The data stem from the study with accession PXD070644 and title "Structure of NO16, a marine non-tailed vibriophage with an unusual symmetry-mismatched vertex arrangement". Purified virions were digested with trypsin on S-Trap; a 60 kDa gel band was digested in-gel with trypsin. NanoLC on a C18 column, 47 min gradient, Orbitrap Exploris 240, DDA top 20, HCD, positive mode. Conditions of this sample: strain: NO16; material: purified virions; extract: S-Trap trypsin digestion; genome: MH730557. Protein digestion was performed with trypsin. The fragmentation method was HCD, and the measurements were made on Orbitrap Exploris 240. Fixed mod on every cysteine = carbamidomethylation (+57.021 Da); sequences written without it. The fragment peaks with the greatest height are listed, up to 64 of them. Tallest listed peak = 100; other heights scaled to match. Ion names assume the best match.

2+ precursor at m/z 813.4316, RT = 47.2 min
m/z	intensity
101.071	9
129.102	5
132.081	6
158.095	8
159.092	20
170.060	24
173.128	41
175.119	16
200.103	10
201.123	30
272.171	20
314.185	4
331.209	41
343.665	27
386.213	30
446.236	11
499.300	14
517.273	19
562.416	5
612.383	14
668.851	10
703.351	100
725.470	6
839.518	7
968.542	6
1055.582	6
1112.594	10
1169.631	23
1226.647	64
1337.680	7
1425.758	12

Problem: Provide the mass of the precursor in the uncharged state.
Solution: First m/z − 1.00728, then × 2: 1624.849 Da.

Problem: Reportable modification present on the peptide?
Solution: No reportable modification.

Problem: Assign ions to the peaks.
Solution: 175.119 (y1 +R), 272.171 (y2 +P), 386.213 (y3 +N), 499.300 (y4 +I), 612.383 (y5 +L), 725.470 (y6 +L), 839.518 (y7 +N), 968.542 (y8 +E), 1055.582 (y9 +S), 1112.594 (y10 +G), 1169.631 (y11 +G), 1226.647 (y12 +G), 1425.758 (y14 +AQ), 201.123 (b2 +TV), 158.095 (y1-NH3), 668.851 (y13-H2O++), 1337.680 (b14-NH3), 173.128 (a2), 200.103 (int(AQ)), 101.071 (immonium Q)

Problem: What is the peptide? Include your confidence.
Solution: {"TVAQGGGSENLLINPR": "99%"}

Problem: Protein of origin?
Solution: Uncharacterized protein (EAY07_15825, A0AAW4ALV7, Vibrio anguillarum), residues 17 to 32; the same sequence is also encoded elsewhere (other genes: 2).

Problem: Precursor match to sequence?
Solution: -2.8 ppm, based on a calculated m/z of 813.4339.